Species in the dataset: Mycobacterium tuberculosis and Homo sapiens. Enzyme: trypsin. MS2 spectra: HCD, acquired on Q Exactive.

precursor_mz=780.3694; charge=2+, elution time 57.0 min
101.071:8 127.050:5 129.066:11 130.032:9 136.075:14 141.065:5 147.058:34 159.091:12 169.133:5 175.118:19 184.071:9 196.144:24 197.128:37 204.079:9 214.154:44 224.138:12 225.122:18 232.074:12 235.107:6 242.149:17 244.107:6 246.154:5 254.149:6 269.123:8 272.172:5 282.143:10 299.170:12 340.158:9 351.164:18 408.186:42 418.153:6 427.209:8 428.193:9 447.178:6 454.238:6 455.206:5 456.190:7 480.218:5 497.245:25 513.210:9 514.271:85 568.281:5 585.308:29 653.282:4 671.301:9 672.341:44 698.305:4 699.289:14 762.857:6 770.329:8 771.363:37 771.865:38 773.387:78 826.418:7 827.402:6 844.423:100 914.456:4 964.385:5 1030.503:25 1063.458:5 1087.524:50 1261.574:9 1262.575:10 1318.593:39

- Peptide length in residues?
  It has 15 residues.

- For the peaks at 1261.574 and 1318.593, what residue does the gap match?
  Taking the difference yields 57.019, in agreement with glycine (G), residue mass 57.021.

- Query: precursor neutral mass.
  Take the m/z, subtract 1.00728, multiply what remains by 2, and you get 1558.724 Da.

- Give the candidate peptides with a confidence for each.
  QLGC[+71.0371]GWATSAPGNAR
Posterior probability: 90%

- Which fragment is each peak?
  101.07	a(1)
159.09	imm W
175.12	y(1)
204.08	int GC[+71.0371]-CO
214.15	a(2)
224.14	b(2)-H2O
225.12	b(2)-NH3
232.07	int GC[+71.0371]
242.15	b(2)
244.11	int GW
246.15	y(2)
269.12	int PGN
282.14	b(3)-NH3
299.17	b(3)
340.16	int APGN
418.15	int C[+71.0371]GW
455.21	b(4)-H2O
456.19	b(4)-NH3
497.25	y(5)-NH3
513.21	b(5)-NH3
514.27	y(5)
568.28	y(6)-NH3
585.31	y(6)
672.34	y(7)
698.31	b(6)-H2O
699.29	b(6)-NH3
770.33	b(7)-NH3
771.36	precursor-H2O²⁺
771.87	precursor-H2O²⁺ M+1
773.39	y(8)
826.42	y(9)-H2O
827.40	y(9)-NH3
844.42	y(9)
1030.50	y(10)
1087.52	y(11)
1261.57	y(12)
1262.58	y(12) M+1
1318.59	y(13)

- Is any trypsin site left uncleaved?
  The peptide contains none.

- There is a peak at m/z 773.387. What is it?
  m/z 773.387 is identified as y(8), representing the last 8 residues (TSAPGNAR), charge 1+.

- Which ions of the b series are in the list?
  b2 and b3.